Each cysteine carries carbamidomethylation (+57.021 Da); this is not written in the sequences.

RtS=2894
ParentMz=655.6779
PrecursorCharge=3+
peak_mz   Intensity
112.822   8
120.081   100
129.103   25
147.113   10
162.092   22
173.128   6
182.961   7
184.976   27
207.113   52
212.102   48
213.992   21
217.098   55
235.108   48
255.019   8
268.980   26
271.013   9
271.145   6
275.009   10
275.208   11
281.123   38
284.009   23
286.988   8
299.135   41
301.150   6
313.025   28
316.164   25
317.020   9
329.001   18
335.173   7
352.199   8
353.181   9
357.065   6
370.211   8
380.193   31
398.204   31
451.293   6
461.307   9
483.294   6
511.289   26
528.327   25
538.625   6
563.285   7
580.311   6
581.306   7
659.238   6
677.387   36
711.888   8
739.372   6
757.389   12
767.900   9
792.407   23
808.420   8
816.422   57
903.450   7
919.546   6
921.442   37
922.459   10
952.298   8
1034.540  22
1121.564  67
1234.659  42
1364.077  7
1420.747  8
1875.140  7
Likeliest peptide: FSVPNSVLSLEDSESVKK (very strong)
Modified residues: none
Elemental formula: C86H141N21O31
Monoisotopic mass: 1964.0102 Da
Mass error: +0.8 ppm
Explained intensity: 65%
Backbone bonds with an ion: 13 of 17
Order taken from the database: F1-S2, S6-V7, S13-E14, S15-V16
Marked peaks: 147.113 (y1), 275.208 (y2), 461.307 (y4), 677.387 (y6), 792.407 (y7), 921.442 (y8), 1034.540 (y9), 1121.564 (y10), 1234.659 (y11), 1420.747 (y13), 767.900 (y14++), 816.422 (y15++), 235.108 (b2), 129.103 (y1-H2O), 903.450 (y8-H2O), 217.098 (b2-H2O), 316.164 (b3-H2O), 207.113 (a2), 212.102 (int. PN), 281.123 (int. PNS-H2O), 299.135 (int. PNS), 301.150 (int. NSV), 398.204 (int. SVPN), 511.289 (int. PNSVL), 120.081 (immonium F)

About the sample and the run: The sample was sourced from Homo sapiens. Digested with trypsin. The experiment used HCD for fragmentation.